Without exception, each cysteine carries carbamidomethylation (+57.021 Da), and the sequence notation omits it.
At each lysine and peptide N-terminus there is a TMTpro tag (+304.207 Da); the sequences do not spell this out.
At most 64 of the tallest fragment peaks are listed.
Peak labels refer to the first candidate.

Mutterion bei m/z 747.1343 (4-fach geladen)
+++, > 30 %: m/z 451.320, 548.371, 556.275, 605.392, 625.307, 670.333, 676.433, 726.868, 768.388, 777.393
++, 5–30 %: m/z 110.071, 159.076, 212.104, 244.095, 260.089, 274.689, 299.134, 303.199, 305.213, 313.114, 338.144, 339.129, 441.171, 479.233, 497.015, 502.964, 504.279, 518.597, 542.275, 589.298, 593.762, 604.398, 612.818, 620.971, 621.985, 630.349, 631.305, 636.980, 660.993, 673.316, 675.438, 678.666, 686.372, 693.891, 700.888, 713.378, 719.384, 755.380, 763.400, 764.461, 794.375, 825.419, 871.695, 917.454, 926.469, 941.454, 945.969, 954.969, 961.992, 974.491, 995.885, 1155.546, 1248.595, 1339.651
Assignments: 451.320 = y1 +K; 548.371 = y2 +P; 274.689 = y2^2; 605.392 = y3 +G; 303.199 = y3^2; 676.433 = y4 +A; 630.349 = b3 +SHT; 974.491 = b7; 556.275 = b8^2 +H; 612.818 = b9^2 +L; 1339.651 = b10 +D; 670.333 = b10^2; 726.868 = b11^2 +I; 777.393 = b12^2 +T; 518.597 = b12^3; 926.469 = b15^2 +PNS; 954.969 = b16^2 +G; 636.980 = b16^3; 1155.546 = b21^2; 794.375 = b22^3 +A; 768.388 = b12-18^2; 917.454 = b15-18^2; 945.969 = b16-18^2; 159.076 = internal SA; 212.104 = internal PN; 260.089 = internal GN(deam)S; 299.134 = internal PNS; 110.071 = Imm-H; 305.213 = tag ion
Candidate: SHTSEGAHLDITPNSGAAGN(deam)SAGPK (0.75) or SHTSEGAHLDITPN(deam)SGAAGNSAGPK (0.05) or something unlisted (0.20)
The peaks do not settle the modification site.
Protein: Protein NDRG1 (NDRG1, Q92597); Protein's organism: Homo sapiens

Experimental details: The analysed material came from Homo sapiens. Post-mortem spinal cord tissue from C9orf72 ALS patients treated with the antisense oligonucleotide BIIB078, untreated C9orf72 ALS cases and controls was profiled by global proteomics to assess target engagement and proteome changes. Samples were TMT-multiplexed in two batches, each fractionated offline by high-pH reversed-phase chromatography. Conditions of this sample: run type: fraction series; material: spinal cord tissue; extract: high-pH reversed-phase peptide fraction; fraction: 60. Digestion of the proteins employed trypsin. Data were collected with HCD fragmentation on Orbitrap Astral.